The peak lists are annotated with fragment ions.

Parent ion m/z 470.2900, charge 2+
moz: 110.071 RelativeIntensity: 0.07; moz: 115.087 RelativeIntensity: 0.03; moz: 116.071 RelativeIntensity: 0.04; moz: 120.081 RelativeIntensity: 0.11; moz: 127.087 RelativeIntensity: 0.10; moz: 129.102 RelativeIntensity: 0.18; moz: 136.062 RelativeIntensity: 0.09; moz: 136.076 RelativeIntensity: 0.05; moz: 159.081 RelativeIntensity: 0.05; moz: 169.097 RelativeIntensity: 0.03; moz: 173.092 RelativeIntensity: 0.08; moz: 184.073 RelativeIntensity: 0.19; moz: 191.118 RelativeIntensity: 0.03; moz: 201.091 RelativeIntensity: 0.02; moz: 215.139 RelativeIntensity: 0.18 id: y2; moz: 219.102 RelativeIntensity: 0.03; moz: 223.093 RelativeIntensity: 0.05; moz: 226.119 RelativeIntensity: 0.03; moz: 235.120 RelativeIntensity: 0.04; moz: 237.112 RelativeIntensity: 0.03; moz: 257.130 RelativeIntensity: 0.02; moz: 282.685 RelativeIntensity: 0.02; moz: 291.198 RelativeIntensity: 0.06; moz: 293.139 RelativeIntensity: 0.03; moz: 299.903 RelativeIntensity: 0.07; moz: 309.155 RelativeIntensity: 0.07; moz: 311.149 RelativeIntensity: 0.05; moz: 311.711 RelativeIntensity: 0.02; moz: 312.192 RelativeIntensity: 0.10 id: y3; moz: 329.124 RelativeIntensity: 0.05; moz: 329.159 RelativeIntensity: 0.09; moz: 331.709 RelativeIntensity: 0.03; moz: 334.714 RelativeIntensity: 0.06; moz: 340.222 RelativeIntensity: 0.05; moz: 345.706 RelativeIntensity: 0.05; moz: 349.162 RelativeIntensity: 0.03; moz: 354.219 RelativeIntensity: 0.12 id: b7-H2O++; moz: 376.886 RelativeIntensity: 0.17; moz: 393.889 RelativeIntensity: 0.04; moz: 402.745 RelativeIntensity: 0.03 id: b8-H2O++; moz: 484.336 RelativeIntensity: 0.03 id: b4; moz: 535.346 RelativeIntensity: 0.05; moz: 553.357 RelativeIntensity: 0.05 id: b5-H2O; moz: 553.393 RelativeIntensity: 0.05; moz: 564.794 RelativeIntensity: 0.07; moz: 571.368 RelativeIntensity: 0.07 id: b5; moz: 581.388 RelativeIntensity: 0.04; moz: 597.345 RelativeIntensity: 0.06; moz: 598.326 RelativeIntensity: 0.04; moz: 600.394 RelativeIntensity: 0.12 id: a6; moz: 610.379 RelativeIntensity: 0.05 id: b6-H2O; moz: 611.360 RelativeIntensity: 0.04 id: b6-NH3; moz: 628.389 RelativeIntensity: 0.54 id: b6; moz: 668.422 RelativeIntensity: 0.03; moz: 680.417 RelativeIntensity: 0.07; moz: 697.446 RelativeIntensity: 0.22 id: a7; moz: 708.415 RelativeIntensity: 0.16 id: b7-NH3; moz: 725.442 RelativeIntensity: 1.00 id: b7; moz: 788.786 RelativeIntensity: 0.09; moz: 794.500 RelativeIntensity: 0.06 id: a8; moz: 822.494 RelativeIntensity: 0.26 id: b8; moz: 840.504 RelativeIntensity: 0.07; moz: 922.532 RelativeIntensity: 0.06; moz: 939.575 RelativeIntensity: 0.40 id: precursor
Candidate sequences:
  KRKASGPPV | 99%
Molecular formula: C41H74N14O11
Precursor mass error: -0.7 ppm
Explained intensity: 55%
Observed mass: 938.565 Da

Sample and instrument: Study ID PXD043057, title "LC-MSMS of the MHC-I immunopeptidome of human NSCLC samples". This sample is of Homo sapiens origin. Proteogenomic study of the MHC class I immunopeptidome of primary non-small cell lung cancer tumors, using sample-specific RNA-seq databases to identify MHC I-associated peptides and classify them as mutated or unmutated tumor antigens. All runs are tumor samples from individual patients, some injected twice, with no treatment or control groups. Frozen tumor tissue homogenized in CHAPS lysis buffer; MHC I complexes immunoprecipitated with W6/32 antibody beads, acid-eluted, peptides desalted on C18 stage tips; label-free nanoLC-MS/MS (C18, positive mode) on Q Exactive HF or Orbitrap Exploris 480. These are peptides measured without any protease digest.